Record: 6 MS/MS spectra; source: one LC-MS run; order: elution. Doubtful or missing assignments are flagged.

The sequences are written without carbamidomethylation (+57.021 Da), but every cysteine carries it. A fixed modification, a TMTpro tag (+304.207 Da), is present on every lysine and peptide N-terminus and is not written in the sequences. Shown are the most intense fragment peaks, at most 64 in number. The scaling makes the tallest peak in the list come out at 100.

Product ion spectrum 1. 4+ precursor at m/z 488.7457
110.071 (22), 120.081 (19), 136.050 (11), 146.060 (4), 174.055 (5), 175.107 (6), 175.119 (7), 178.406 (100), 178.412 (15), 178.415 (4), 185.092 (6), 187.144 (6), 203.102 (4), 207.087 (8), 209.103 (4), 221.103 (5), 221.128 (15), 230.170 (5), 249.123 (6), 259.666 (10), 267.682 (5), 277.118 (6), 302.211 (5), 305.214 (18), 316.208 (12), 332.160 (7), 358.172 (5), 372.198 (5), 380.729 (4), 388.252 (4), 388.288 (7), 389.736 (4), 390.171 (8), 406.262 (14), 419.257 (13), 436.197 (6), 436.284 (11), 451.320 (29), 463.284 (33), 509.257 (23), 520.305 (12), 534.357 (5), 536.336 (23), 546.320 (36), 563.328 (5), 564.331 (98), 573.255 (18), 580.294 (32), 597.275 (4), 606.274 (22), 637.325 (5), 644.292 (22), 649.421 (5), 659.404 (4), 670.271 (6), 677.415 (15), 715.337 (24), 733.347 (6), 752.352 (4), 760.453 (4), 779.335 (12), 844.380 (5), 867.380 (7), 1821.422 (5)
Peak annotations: 175.119 is y1 +R, 406.262 is b1 +T, 463.284 is b2 +G, 564.331 is b3 +T, 677.415 is b4 +I, 546.320 is b3-H2O, 659.404 is b4-H2O, 760.453 is b5-H2O, 536.336 is a3, 649.421 is a4, 110.071 is immonium H, 120.081 is immonium F, 305.214 is intact tag
Proposed sequence: TGTITTFEHAHNM(+31.99)R
Match confidence: 40%
Neutral mass: 1950.954 Da

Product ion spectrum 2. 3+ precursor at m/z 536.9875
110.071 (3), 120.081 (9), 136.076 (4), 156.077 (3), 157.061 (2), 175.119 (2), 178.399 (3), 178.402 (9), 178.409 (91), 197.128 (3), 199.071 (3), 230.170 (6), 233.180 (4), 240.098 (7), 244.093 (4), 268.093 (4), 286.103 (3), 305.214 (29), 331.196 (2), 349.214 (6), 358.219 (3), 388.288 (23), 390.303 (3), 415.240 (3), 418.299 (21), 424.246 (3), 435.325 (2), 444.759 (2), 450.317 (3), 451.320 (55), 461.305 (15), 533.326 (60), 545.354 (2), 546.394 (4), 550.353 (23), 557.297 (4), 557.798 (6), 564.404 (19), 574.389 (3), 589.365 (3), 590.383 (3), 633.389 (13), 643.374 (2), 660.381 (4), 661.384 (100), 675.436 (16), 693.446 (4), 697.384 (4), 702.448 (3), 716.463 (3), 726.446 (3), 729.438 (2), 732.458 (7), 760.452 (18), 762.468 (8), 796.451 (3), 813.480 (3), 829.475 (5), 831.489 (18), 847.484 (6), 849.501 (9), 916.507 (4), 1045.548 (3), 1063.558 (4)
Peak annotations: 451.320 is y1 +K, 564.404 is y2 +I, 693.446 is y3 +E, 762.468 is y4 +S(-18.01), 849.501 is y5 +S, 418.299 is b1 +L, 533.326 is b2 +D, 661.384 is b3 +Q, 760.452 is b4 +V, 847.484 is b5 +S, 916.507 is b6 +S(-18.01), 1045.548 is b7 +E, 546.394 is y2-H2O, 675.436 is y3-H2O, 831.489 is y5-H2O, 643.374 is b3-H2O, 829.475 is b5-H2O, 390.303 is a1, 633.389 is a3, 732.458 is a4, 157.061 is int. SS(-18.01), 199.071 is int. S(-18.01)E, 244.093 is int. DQ, 268.093 is int. SS(-18.01)E-H2O, 286.103 is int. SS(-18.01)E, 305.214 is intact tag
Proposed sequence: LDQVSS(-18.01)EIK
Match confidence: 85%
Modifications: dehydration on S6
Monoisotopic mass: 1607.9380 Da
Explained intensity: 60%
Neutral mass: 1607.941 Da

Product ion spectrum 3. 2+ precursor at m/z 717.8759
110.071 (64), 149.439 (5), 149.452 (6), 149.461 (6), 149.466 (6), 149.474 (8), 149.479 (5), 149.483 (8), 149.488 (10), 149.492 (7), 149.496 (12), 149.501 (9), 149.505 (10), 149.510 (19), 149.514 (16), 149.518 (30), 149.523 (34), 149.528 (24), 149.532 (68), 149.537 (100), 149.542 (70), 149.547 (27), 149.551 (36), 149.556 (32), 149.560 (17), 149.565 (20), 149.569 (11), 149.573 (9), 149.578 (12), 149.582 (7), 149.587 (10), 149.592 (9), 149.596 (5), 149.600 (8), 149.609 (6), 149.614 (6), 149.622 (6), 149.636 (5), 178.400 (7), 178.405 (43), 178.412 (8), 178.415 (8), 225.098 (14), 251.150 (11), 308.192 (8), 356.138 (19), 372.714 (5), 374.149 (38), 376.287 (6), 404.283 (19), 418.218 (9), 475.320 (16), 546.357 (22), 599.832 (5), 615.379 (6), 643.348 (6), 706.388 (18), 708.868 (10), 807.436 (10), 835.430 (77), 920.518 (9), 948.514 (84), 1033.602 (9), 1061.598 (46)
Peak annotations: 374.149 is y3 +HSM, 404.283 is b1 +V, 475.320 is b2 +A, 546.357 is b3 +A, 706.388 is b4 +C, 835.430 is b5 +E, 948.514 is b6 +L, 1061.598 is b7 +L, 599.832 is b8 2+ +H, 643.348 is b9 2+ +S, 356.138 is y3-H2O, 376.287 is a1, 807.436 is a5, 920.518 is a6, 1033.602 is a7, 708.868 is prec-H2O 2+, 110.071 is immonium H
Proposed sequence: VAACELLHSM
Match confidence: 99%
Modifications: only the fixed ones
Monoisotopic mass: 1433.7331 Da
Explained intensity: 36%
Neutral mass: 1433.737 Da

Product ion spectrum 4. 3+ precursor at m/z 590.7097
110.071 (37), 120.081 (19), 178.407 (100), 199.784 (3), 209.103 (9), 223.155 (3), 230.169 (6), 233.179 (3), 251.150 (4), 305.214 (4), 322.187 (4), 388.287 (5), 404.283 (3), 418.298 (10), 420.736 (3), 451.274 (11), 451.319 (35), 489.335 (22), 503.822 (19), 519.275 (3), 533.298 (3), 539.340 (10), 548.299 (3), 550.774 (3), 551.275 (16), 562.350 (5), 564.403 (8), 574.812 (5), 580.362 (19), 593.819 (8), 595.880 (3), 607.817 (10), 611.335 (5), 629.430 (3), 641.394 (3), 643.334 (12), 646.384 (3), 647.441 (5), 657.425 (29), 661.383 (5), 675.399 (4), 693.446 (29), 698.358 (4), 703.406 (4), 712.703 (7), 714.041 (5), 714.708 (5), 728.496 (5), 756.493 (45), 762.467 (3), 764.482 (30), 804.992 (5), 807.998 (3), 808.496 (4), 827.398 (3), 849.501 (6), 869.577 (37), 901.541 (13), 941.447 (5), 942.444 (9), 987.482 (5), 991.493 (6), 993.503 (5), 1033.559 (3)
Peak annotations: 451.319 is y1 +K, 580.362 is y2 +E, 693.446 is y3 +L, 764.482 is y4 +A, 901.541 is y5 +H, 451.274 is y5 2+, 641.394 is y9 2+, 418.298 is b1 +L, 489.335 is b2 +A, 657.425 is b4 +PA, 756.493 is b5 +V, 869.577 is b6 +I, 503.822 is b7 2+ +H, 539.340 is b8 2+ +A, 595.880 is b9 2+ +L, 562.350 is y2-H2O, 629.430 is a4, 728.496 is a5, 209.103 is int. HA, 223.155 is int. IH-CO, 251.150 is int. IH, 322.187 is int. IHA, 110.071 is immonium H, 305.214 is intact tag
Proposed sequence: LAPAVIHALEK
Match confidence: 99%
Modifications: only the fixed ones
Monoisotopic mass: 1769.1060 Da
Explained intensity: 55%
Neutral mass: 1769.107 Da

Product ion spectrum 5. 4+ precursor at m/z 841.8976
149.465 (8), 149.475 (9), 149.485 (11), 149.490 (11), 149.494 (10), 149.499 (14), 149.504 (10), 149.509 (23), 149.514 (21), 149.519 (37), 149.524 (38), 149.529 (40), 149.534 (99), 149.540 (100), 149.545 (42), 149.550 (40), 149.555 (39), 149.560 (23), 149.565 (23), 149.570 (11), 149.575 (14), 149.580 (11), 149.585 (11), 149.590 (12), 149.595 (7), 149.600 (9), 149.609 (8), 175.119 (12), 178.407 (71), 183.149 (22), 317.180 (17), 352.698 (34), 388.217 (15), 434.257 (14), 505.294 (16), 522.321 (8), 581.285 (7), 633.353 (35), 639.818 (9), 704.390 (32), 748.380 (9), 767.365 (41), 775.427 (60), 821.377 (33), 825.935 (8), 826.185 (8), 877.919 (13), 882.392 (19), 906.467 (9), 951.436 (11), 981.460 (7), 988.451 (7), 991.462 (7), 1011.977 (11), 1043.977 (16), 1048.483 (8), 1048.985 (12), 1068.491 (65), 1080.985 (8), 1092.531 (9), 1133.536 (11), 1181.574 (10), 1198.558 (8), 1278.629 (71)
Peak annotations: 175.119 is y1 +R, 581.285 is y4 +CFV, 767.365 is y5 +W, 882.392 is y6 +D, 981.460 is y7 +V, 1068.491 is y8 +S, 1181.574 is y9 +I, 1278.629 is y10 +P, 639.818 is y10 2+, 434.257 is b1 +E, 505.294 is b2 +A, 633.353 is b3 +Q, 704.390 is b4 +A, 775.427 is b5 +A, 906.467 is b6 +M, 1092.531 is b8 +EG
Proposed sequence: EAQAAMEGLNGQDLM(+15.99)GQPISVDWCFVR plus a sodium ion in place of a proton (+21.982 Da), site not determined
Match confidence: 90%
Neutral mass: 3363.561 Da

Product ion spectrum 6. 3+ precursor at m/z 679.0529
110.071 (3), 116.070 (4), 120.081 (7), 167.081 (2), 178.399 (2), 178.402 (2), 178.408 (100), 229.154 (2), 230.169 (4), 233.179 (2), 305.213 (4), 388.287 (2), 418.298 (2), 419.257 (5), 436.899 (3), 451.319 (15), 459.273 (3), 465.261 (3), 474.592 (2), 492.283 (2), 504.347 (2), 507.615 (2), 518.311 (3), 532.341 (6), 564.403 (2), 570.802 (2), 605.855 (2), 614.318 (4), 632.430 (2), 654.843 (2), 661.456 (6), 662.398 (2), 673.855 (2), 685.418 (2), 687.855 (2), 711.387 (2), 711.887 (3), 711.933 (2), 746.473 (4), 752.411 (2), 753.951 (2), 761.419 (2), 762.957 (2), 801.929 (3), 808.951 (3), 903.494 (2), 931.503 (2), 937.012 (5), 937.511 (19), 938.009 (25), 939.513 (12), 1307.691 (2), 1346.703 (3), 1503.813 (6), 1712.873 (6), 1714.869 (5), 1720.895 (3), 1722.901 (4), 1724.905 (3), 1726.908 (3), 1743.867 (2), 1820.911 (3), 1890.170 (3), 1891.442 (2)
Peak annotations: 451.319 is y1 +K, 564.403 is y2 +L, 661.456 is y3 +P, 1307.691 is y8, 1503.813 is y10 +PV, 752.411 is y10 2+, 808.951 is y11 2+ +L, 419.257 is b1 +N, 532.341 is b2 +L, 504.347 is a2, 120.081 is immonium F, 305.213 is intact tag
Proposed sequence: NLPVNFESFPLK with a sodium ion in place of a proton (+21.982 Da) (unlocalised)
Match confidence: 90%
Neutral mass: 2034.137 Da

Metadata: Sample: Homo sapiens. Cells lysed in 8 M urea/EPPS, reduced (TCEP), alkylated (iodoacetamide), methanol-chloroform precipitated, trypsin digested, TMT labelled and fractionated; analysed on Orbitrap Fusion Lumos. The peptides result from digestion with trypsin. Fragmentation: HCD; instrument: Orbitrap Fusion Lumos.